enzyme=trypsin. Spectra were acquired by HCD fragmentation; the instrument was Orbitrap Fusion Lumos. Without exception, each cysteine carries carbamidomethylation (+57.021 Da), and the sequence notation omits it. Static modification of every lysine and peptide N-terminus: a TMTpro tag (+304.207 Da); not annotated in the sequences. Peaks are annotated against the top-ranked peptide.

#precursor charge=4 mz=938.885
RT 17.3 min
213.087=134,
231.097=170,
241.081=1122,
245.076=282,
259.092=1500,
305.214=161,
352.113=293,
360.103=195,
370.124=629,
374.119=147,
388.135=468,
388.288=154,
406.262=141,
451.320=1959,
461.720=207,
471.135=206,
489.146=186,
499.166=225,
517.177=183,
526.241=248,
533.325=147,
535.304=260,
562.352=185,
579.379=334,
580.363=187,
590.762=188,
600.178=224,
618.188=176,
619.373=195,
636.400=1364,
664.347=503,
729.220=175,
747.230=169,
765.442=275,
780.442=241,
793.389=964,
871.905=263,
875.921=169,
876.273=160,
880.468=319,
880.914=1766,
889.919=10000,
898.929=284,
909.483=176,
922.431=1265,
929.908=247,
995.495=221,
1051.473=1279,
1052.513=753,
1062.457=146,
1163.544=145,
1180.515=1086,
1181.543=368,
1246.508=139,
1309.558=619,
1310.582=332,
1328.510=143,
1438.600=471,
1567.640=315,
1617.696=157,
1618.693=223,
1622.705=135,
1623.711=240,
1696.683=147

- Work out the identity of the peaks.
  305.214 = whole tag, 360.103 = internal EDD, 370.124 = internal EEE-H2O, 374.119 = internal EED, 388.135 = internal EEE, 406.262 = b1, 451.320 = y1, 489.146 = internal EEDD, 517.177 = internal EEEE, 535.304 = b2, 562.352 = y2-NH3, 579.379 = y2, 619.373 = y3-NH3, 636.400 = y3, 664.347 = b3, 765.442 = y4, 793.389 = b4, 880.468 = y5, 922.431 = b5, 995.495 = y6, 1051.473 = b6, 1052.513 = y7, 1163.544 = y8-H2O, 1180.515 = b7, 1309.558 = b8, 1438.600 = b9, 1567.640 = b10, 1696.683 = b11

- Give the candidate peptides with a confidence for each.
  1) TEEEEEEEEEEEEDDEEEEGDDEGQK: 99%

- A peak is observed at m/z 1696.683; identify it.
  For m/z 1696.683, the assignment is b11: the first 11 residues (TEEEEEEEEEE), charge 1+.

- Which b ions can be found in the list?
  b1, b2, b3, b4, b5, b6, b7, b8, b9, b10 and b11.